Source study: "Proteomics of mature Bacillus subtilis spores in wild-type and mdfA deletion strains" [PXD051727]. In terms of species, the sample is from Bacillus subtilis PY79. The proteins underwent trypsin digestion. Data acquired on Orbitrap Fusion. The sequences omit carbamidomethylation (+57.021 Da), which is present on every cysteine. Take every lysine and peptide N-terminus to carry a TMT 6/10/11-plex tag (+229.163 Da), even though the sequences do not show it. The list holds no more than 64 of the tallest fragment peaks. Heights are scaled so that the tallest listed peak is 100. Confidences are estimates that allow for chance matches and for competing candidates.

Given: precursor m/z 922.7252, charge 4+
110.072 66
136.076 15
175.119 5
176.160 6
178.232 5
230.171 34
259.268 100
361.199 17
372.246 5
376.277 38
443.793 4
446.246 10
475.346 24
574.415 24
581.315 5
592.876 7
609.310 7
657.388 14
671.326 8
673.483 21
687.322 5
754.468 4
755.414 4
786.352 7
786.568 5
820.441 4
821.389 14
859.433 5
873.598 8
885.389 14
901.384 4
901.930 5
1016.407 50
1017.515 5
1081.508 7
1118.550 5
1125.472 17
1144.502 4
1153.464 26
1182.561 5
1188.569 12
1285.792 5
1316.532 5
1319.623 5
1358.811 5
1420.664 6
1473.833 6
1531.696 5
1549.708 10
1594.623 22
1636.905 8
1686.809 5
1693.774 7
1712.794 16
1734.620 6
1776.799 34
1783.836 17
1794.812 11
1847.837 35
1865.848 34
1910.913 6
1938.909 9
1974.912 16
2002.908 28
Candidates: {"TDYM[Oxidation]EPVTHTESGTAHIVLAEGDN[Deamidated]SIVVVK": 0.80, "TDYM[Oxidation]EPVTHTESGTAHIVLAEGDNSIVVVK selected as M+1": 0.10}
A deamidated peptide is hard to tell from a heavier isotope of the unmodified one.
Organism: Bacillus subtilis; Precursor neutral mass: 3686.872 Da
Identified fragments under the best match:
376.277  y1
475.346  y2
574.415  y3
673.483  y4
786.568  y5
873.598  y6
1473.833  y12
446.246  b2
609.310  b3
885.389  b5
1081.508  b7
1182.561  b8
1319.623  b9
1420.664  b10
1549.708  b11
1693.774  b13
1794.812  b14
1865.848  b15
2002.908  b16
821.389  b5-CH4SO
1017.515  b7-CH4SO
1531.696  b11-H2O
1776.799  b14-H2O
1847.837  b15-H2O
1938.909  b16-CH4SO
581.315  a3
1974.912  a16
110.072  immonium H
136.076  immonium Y
230.171  cleaved tag